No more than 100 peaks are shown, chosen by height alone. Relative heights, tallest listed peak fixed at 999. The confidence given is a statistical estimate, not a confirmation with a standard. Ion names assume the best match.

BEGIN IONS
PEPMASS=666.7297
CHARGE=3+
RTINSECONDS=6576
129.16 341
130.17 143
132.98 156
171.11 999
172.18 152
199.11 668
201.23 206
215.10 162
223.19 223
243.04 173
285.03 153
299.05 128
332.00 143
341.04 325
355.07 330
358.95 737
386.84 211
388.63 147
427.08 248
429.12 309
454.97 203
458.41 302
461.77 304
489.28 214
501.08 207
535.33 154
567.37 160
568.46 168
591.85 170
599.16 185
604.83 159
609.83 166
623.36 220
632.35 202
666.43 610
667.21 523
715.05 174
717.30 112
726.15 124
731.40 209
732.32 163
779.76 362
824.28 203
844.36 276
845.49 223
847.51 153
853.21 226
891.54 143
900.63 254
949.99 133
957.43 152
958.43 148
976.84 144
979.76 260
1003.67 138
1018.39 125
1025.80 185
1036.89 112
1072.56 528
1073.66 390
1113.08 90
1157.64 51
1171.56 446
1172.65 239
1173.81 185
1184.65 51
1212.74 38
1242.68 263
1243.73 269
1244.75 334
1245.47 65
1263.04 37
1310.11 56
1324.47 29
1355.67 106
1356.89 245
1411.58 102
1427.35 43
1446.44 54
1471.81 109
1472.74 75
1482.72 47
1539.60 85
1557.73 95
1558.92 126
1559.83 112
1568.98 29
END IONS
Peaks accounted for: y(4) 489.28, y(6) 731.40, y(8) 957.43, y(9) 1072.56, y(10) 1171.56, y(11) 1242.68, y(12) 1355.67, y(14) 1557.73, y(14)++ 779.76, y(16)++ 900.63, y(17)++ 949.99, b(2) 199.11, y(1)-H2O 129.16, y(16)-H2O++ 891.54, a(2) 171.11, y(7) or y(15)++ 844.36, y(9) iso1 1073.66, y(10) iso1 1172.65
Best hit: VVIESDLAVDLLLETLKK (99%)
Calculated mass: 1997.1660 Da; Error: +0.6 ppm; Explained intensity: 32%; Cleavages seen: 10 of 17; Observed mass: 1997.167 Da

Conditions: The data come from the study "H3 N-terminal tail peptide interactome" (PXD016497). This one is from Xenopus laevis. Sample conditions: material: egg extract; extract: biotinylated H3.3 N-terminal tail peptide pull-down, streptavidin beads. Enzyme used for proteolysis: trypsin. Mass spectrometer Orbitrap Fusion, fragmentation HCD. Fragment tolerance: 0.5 m/z.